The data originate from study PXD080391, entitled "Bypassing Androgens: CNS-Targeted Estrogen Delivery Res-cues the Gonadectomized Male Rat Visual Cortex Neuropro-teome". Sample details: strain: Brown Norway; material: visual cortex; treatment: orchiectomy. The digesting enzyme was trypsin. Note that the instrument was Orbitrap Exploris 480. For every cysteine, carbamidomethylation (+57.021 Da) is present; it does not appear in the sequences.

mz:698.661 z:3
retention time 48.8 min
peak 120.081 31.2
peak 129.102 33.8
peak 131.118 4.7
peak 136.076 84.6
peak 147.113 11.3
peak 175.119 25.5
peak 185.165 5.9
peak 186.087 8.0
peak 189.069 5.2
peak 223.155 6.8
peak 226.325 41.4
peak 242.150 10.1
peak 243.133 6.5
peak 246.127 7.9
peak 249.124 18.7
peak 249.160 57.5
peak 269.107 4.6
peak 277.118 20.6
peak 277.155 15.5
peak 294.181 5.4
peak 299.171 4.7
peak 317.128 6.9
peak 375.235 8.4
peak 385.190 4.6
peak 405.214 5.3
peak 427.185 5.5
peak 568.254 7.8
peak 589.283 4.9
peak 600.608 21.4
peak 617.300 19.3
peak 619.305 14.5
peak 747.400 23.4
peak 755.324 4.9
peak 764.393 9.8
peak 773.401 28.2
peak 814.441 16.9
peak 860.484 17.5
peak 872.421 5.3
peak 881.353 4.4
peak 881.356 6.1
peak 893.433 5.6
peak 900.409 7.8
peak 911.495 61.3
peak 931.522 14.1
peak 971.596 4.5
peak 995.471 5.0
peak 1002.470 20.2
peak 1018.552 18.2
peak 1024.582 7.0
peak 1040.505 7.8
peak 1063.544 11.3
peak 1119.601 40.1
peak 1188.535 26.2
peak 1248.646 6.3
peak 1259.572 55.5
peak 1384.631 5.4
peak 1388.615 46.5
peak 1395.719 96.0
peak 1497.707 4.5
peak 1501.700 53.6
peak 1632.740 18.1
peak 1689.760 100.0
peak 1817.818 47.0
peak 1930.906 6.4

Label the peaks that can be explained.
136.076  imm. Y
175.119  y1
186.087  QG internal
189.069  GM internal
242.150  LQ internal
243.133  LE internal
249.160  a2
277.155  b2
299.171  LQG internal
317.128  QGM internal
405.214  b3
617.300  y7
773.401  y8
900.409  y19-H2O++
1002.470  y11
1188.535  y13
1259.572  y14
1388.615  y15
1501.700  y16
1632.740  y17
1689.760  y18
1817.818  y19
1930.906  y20

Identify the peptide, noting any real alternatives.
YLQGMLEAGEGGDRPGSGGSR
Confidence: firm, 99%

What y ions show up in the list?
y1, y7, y8, y11, y13, y14, y15, y16, y17, y18, y19 and y20.

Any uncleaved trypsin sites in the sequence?
It has none.

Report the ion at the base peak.
m/z 1689.760, ion y18, the last 18 residues (GMLEAGEGGDRPGSGGSR), charge 1+.